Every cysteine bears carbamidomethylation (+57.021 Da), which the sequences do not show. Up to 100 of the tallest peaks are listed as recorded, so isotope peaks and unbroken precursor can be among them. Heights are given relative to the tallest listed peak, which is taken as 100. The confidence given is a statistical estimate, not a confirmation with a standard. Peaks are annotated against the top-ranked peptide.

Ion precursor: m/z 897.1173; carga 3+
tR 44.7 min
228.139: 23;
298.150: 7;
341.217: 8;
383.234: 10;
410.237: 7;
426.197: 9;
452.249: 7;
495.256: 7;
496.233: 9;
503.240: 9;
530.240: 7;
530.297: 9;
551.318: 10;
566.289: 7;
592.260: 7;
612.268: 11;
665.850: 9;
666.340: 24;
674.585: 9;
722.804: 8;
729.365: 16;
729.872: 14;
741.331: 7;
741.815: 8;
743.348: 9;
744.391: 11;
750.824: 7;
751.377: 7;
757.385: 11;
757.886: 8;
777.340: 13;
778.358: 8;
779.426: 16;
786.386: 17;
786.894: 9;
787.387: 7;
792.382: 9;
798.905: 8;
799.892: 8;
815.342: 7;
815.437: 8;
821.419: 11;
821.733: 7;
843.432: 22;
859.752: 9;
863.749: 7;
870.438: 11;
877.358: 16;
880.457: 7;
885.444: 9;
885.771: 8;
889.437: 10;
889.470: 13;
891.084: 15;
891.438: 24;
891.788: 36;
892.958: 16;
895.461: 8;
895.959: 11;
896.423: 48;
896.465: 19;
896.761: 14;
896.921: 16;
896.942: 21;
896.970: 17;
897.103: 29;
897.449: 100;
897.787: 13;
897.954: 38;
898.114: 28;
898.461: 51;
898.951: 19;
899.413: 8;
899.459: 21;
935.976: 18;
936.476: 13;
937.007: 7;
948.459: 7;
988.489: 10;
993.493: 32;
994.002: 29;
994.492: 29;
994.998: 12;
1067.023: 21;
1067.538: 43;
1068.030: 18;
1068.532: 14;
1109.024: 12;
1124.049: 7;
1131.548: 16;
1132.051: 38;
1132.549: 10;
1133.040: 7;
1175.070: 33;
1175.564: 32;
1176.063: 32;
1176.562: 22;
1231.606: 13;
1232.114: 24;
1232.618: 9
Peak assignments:
341.22: b3
410.24: b4-H2O
551.32: y4
666.34: y5
729.37: y12++
729.87: y12++ isotope
779.43: y6
786.39: y13++
786.89: y13++ isotope
891.44: p-NH3+++
935.98: y16++
936.48: y16++ isotope
993.49: y17++
994.00: y17++ isotope
1067.02: y18++
1067.54: y9-NH3
1068.53: y9-NH3 isotope
1131.55: y19++
1132.05: y19++ isotope
1132.55: y19++ 2nd isotope
1175.07: y20++
1175.56: y20++ isotope
1176.06: y20++ 2nd isotope
1176.56: y20++ 3rd isotope
1231.61: y21++
1232.11: y21++ isotope
1232.62: y21++ 2nd isotope
Leading candidate: INLSEFDSVINPFEAYAIDKFEK [0.99]
Molecular formula: C125H185N27O39
Error: -0.8 ppm
Bond coverage: 11 of 22
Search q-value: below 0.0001
Residues whose order the peaks leave open: I1-N2, S8-I10, P12-A17, K20-K23

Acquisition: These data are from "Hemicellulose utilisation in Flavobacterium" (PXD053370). Material from Flavobacterium sp. F52 was analysed. enzyme=trypsin. Instrument used: Orbitrap Fusion.